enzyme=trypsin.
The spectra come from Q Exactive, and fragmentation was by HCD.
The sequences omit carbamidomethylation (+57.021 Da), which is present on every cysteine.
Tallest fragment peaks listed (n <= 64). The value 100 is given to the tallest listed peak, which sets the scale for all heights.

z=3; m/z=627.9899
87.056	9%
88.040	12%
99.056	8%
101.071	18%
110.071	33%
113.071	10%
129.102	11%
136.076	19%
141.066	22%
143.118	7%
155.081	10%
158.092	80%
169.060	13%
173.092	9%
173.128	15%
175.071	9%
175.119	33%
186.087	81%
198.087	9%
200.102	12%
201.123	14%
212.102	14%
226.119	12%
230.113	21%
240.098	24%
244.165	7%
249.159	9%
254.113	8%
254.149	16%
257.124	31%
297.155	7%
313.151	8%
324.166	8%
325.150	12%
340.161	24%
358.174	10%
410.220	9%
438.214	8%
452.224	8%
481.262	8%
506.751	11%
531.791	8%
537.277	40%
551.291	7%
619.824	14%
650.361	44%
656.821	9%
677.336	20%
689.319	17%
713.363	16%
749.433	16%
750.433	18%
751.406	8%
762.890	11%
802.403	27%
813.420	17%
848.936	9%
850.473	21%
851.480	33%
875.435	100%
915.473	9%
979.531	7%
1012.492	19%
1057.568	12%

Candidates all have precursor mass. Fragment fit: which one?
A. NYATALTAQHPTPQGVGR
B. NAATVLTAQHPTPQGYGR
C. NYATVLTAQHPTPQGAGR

NAATVLTAQHPTPQGYGR, option B.

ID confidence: 99%
Ion assignments: 87.056 a1 | 101.071 Imm-Q | 110.071 Imm-H | 136.076 Imm-Y | 155.081 AT-H2O internal | 158.092 a2 | 169.060 b2-NH3 | 173.092 AT internal | 173.128 TV-CO internal | 175.119 y1 | 186.087 b2 | 200.102 AQ internal | 201.123 TV internal | 226.119 PQ internal | 240.098 b3-NH3 | 257.124 b3 | 340.161 b4-H2O | 358.174 b4 | 452.224 y4 | 506.751 y9²⁺ | 656.821 y12²⁺ | 677.336 y6 | 713.363 y13²⁺ | 762.890 y14²⁺ | 813.420 y15²⁺ | 848.936 y16²⁺ | 875.435 y8 | 1012.492 y9